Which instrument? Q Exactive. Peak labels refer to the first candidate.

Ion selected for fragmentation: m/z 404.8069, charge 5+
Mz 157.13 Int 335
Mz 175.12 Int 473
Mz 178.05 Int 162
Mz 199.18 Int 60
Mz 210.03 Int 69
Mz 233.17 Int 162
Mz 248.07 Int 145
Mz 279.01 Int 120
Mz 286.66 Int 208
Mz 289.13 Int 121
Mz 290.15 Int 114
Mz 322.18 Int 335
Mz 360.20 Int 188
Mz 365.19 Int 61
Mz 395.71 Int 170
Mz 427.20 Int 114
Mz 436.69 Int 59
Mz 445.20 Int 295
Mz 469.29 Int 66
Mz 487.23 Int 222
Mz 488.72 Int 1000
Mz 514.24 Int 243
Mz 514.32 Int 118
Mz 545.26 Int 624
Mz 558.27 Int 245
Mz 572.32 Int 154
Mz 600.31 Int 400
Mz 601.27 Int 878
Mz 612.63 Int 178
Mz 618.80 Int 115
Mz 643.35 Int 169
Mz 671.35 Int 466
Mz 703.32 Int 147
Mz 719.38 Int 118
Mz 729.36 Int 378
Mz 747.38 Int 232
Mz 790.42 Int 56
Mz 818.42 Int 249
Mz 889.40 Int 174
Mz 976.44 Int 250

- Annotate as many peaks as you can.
    175.12 y1 +R
  290.15 y2 +D
  427.20 y3 +H
  514.24 y4 +S
  601.27 y5 +S
  729.36 y6 +K
  365.19 y6 2+
  889.40 y7 +C(+57.02)
  445.20 y7 2+
  976.44 y8 +S
  488.72 y8 2+
  545.26 y9 2+ +I
  618.80 y10 2+ +F
  612.63 y15 3+
  671.35 b6
  436.69 y7-NH3 2+
  157.13 a2
  643.35 a6
  248.07 SC(+57.02) internal
  289.13 C(+57.02)K internal
  487.23 SERN internal

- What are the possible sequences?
  1. LASERNLFISC(+57.02)KSSHDR | 0.99

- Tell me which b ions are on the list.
  b6.